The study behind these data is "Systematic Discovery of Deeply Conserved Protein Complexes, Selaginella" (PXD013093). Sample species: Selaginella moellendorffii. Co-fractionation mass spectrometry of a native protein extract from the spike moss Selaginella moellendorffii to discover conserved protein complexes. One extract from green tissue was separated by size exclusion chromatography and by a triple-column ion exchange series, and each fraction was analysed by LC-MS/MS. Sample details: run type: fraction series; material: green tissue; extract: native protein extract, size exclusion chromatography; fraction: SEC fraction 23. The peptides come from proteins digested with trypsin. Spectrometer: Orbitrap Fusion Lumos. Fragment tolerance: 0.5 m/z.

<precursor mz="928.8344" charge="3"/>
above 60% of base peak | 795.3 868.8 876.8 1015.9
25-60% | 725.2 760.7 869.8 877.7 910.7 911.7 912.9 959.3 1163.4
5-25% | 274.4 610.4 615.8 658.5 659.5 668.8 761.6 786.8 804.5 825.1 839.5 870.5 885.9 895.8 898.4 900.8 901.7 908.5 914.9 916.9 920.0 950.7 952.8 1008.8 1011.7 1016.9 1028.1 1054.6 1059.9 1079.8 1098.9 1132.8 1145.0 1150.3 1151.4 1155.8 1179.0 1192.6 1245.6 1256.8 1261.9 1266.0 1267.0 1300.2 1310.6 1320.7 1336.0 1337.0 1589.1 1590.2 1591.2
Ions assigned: 658.5 [y6], 868.8 [y8 +PL], 1015.9 [y9 +F], 1179.0 [y10 +Y], 1266.0 [y11 +S], 1337.0 [y12 +A], 1145.0 [y20++], 610.4 [b7], 839.5 [b9 +ND], 1336.0 [b13], 668.8 [b13++], 725.2 [b14++ +L], 760.7 [b15++ +A], 885.9 [b17++ +SY], 959.3 [b18++ +F], 1163.4 [b22++], 1132.8 [b11-NH3], 795.3 [b16-H2O++], 876.8 [b17-H2O++], 869.8 [y8 M+1], 1016.9 [y9 M+1], 1267.0 [y11 M+1]
Best match: AAGAILINDFYADLASYFPLPTTIVK
Reliability: 0.90
PTMs: none | Elemental formula: C133H202N28O37 | Error: +1.0 ppm | Explained intensity: 56%